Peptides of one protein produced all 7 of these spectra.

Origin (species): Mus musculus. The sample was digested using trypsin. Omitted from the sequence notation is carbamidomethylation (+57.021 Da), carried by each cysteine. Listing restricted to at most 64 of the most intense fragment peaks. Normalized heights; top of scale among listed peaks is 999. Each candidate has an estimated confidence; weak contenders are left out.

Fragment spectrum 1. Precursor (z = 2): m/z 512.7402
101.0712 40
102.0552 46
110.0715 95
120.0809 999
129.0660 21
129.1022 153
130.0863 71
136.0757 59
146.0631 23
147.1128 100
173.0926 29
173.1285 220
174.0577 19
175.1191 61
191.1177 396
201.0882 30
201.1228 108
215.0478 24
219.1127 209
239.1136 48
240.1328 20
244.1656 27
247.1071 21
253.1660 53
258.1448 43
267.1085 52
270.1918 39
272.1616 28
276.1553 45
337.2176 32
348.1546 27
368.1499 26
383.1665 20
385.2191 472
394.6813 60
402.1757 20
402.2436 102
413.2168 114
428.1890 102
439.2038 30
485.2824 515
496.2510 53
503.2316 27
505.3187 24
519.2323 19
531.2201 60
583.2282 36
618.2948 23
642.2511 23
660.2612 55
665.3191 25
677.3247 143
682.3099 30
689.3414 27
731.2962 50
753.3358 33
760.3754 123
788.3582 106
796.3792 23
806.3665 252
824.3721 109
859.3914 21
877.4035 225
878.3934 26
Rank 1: FAEYTHEK
Match probability: 99%
Peak assignments: 120.08 imm. F; 191.12 a2; 806.37 y6; 877.40 y7; 219.11 b2; 129.10 y1-H2O; 677.32 y5; 413.22 y3; 788.36 y6-H2O; 147.11 y1; 110.07 imm. H; 130.09 y1-NH3; 531.22 int. EYTH; 394.68 y6-H2O^2+; 136.08 imm. Y; 496.25 y4-H2O; 267.11 int. HE; 239.11 int. TH; 102.06 imm. E; 276.16 y2; 258.14 y2-H2O; 439.20 y7^2+; 201.09 int. AE; 173.09 int. AE-CO; 348.15 b3; 859.39 y7-H2O; 402.18 int. YTH

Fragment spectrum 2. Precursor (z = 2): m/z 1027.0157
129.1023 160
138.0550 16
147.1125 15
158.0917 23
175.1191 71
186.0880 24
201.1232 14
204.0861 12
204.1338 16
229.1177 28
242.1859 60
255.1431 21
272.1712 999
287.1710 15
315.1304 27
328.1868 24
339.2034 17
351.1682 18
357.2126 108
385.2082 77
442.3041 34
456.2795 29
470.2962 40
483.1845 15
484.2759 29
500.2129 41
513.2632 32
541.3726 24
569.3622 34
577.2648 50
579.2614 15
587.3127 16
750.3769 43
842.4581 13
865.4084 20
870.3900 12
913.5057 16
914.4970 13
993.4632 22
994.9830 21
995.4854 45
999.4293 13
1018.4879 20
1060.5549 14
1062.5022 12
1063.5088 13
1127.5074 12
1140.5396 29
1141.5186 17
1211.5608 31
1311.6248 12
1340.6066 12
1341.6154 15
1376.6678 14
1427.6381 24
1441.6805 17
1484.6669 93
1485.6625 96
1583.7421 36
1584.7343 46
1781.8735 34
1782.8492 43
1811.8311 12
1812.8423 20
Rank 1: LKDIVGSEAFQDYVTDPR
Match probability: 99%
Peak assignments: 272.17 y2; 357.21 b3; 1485.66 y13 isotope; 1484.67 y13; 385.21 int. DIVG; 175.12 y1; 242.19 b2; 1584.73 y14 isotope; 750.38 y6; 470.30 b4; 1583.74 y14; 442.30 a4; 1781.87 b16; 569.36 b5; 1211.56 y10; 1140.54 y9; 456.28 int. KDIV; 229.12 int. DI; 328.19 int. DIV; 1427.64 y12; 541.37 a5; 158.09 y1-NH3; 993.46 y8; 255.14 y2-NH3; 1812.84 y16 isotope; 1018.49 precursor-NH3^2+; 865.41 y7; 339.20 b3-H2O; 587.31 y5; 913.51 b9; 1341.62 y11 isotope; 1060.55 b10; 201.12 int. VT; 842.46 b8; 1340.61 y11; 1811.83 y16
Further peaks fit a co-eluting peptide: NAENAIEALKEYEPEM(ox)GK [z=2] - 147.11 y1; 186.09 b2; 204.13 y2; 315.13 b3; 351.17 y3; 500.21 b5; 577.26 y5

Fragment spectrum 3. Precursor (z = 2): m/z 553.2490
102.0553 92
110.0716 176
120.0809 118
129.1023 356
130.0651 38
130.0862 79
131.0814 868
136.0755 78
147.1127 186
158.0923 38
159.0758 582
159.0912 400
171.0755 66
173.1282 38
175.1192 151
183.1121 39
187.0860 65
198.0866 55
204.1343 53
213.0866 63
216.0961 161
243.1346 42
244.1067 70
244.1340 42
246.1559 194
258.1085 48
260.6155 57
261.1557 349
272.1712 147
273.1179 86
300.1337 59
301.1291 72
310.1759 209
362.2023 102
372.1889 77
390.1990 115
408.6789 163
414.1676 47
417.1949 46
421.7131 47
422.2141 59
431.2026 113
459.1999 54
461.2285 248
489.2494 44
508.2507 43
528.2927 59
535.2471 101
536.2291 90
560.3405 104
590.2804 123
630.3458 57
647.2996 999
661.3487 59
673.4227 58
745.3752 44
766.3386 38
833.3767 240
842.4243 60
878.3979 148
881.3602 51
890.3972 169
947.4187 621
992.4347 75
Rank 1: SAGGWGEAEGGK
Match probability: 99%
Peak assignments: 647.30 y7; 131.08 a2; 947.42 y10; 159.08 b2; 159.09 imm. W; 129.10 y1-H2O; 261.16 y3; 461.23 y5; 833.38 y8; 147.11 y1; 890.40 y9; 408.68 y8-NH3^2+; 216.10 b3; 590.28 y6; 390.20 y4; 431.20 a5; 102.06 imm. E; 273.12 b4; 130.09 y1-NH3; 372.19 y4-H2O; 301.13 int. GGW; 244.11 int. GW; 198.09 b3-H2O; 459.20 b5; 204.13 y2; 258.11 int. GEA; 417.19 y8^2+; 244.13 y3-NH3

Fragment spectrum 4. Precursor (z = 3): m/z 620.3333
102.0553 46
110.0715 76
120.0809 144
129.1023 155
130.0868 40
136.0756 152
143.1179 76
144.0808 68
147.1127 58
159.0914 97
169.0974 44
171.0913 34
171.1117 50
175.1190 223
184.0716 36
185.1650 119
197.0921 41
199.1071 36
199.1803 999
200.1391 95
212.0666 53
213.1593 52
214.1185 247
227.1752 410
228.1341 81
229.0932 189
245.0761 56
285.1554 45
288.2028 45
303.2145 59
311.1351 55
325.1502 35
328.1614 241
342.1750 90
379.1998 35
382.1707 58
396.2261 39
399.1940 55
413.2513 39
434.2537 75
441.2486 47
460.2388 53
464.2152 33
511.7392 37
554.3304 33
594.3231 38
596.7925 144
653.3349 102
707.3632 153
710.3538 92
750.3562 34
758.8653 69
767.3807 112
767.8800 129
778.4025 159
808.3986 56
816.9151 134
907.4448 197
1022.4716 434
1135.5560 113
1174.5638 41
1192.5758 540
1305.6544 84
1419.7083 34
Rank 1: IIVNNLGIDEASWMKR
Match probability: 99%
Peak assignments: 199.18 a2; 1192.58 y10; 1022.47 y8; 227.18 b2; 214.12 int. VN; 328.16 int. VNN; 175.12 y1; 907.44 y7; 229.09 int. NN; 778.40 y6; 707.36 y5; 596.79 y10^2+; 816.92 y14^2+; 767.88 y13^2+ isotope; 185.17 int. IV-CO; 1135.56 y9; 767.38 y13^2+; 653.33 y11^2+; 159.09 imm. W; 200.14 int. NL-CO; 710.35 y12^2+; 342.18 int. NNL; 1305.65 y11; 228.13 int. NL; 143.12 int. LG-CO; 434.25 y3; 758.87 y13-NH3^2+; 303.21 y2; 245.08 int. DE; 808.40 y14-NH3^2+; 213.16 int. IV; 171.11 int. LG; 441.25 int. IVNN; 102.06 imm. E; 285.16 int. NLG; 1174.56 y10-H2O; 511.74 y8^2+; 1419.71 y12; 554.33 b5

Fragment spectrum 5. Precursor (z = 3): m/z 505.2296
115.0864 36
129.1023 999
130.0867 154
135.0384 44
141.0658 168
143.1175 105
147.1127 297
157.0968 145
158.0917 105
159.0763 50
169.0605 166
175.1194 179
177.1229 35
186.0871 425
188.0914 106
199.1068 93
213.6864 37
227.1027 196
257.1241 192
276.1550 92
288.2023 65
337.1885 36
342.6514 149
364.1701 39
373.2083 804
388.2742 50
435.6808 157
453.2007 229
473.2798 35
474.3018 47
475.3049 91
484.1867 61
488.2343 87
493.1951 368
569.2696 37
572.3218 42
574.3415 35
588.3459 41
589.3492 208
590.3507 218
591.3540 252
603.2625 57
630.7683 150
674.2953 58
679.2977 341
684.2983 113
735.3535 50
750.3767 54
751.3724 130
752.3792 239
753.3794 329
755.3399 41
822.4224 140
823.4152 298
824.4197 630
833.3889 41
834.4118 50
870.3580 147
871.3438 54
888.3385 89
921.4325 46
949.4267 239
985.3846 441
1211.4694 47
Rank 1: GVPGREEDADDPEK
Match probability: 99%
Peak assignments: 129.10 a2; 373.21 y3; 679.30 y12^2+; 147.11 y1; 453.20 y12^3+; 130.09 y1-NH3; 630.77 y11^2+; 157.10 b2; 684.30 int. PGREED; 276.16 y2; 488.23 y4; 674.30 y6; 603.26 y5; 569.27 int. PGREE

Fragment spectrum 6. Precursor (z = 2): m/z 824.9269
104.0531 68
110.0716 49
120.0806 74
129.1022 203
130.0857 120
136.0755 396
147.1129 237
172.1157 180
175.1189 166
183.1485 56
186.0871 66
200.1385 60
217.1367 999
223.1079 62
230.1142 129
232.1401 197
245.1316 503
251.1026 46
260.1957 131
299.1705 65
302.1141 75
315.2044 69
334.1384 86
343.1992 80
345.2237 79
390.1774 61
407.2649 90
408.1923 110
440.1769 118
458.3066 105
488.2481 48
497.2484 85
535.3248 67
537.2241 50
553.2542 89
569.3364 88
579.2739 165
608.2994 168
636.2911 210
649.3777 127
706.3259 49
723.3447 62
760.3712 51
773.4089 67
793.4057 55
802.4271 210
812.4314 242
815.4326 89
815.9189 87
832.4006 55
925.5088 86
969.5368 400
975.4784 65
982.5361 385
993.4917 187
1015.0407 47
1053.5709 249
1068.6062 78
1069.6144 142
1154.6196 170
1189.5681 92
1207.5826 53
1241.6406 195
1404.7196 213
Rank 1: MIYSTAGLYNQFIK
Match probability: 99%
Peak assignments: 217.14 a2; 245.13 b2; 136.08 imm. Y; 982.54 y8; 1053.57 y9; 812.43 y6; 147.11 y1; 1404.72 y12; 129.10 y1-H2O; 1241.64 y11; 1154.62 y10; 260.20 y2; 230.11 int. TAG; 130.09 y1-NH3; 408.19 b3; 407.26 y3; 815.92 precursor-H2O^2+; 925.51 y7; 343.20 int. TAGL; 120.08 imm. F; 104.05 imm. M; 535.32 y4; 223.11 int. YS-CO; 390.18 b3-H2O; 706.33 b7-H2O; 251.10 int. YS

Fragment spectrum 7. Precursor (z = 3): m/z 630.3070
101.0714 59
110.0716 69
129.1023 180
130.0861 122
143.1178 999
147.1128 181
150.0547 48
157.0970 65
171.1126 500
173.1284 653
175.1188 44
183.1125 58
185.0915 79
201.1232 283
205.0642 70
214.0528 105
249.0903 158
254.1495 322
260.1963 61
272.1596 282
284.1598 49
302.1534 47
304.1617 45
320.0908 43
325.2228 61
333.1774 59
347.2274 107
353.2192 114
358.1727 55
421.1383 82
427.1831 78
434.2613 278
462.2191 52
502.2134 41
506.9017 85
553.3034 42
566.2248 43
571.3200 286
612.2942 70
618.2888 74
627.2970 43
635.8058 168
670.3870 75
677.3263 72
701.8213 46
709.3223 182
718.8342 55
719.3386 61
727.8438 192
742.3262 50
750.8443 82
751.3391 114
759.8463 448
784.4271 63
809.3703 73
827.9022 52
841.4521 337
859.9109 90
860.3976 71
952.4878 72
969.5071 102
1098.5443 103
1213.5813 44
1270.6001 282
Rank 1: AVTVTM(ox)GDEQGNVHSSLK
Match probability: 99%
Peak assignments: 143.12 a2; 173.13 int. VT-CO; 171.11 b2; 759.85 y14^2+; 841.45 y8; 254.15 b3-H2O; 571.32 y5; 201.12 int. VT; 272.16 b3; 1270.60 y12; 434.26 y4; 727.84 y14-CH4SO^2+; 709.32 y13^2+; 147.11 y1; 129.10 y1-H2O; 635.81 y12^2+; 249.09 int. TM(ox); 130.09 y1-NH3; 353.22 b4-H2O; 751.34 y14-NH3^2+; 347.23 y3; 1098.54 y10; 969.51 y9; 859.91 y16^2+; 421.14 int. TM(ox)GD; 750.84 y14-H2O^2+; 670.39 y6; 809.37 y15^2+; 677.33 y13-CH4SO^2+; 952.49 y9-NH3; 205.06 int. M(ox)G; 110.07 imm. H; 784.43 y7; 260.20 y2; 101.07 imm. Q; 183.11 int. VT-H2O; 827.90 y16-CH4SO^2+; 1213.58 y11; 320.09 int. M(ox)GD; 627.30 y12-NH3^2+; 553.30 y5-H2O

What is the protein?
Ryanodine receptor 1 (Ryr1, E9PZQ0).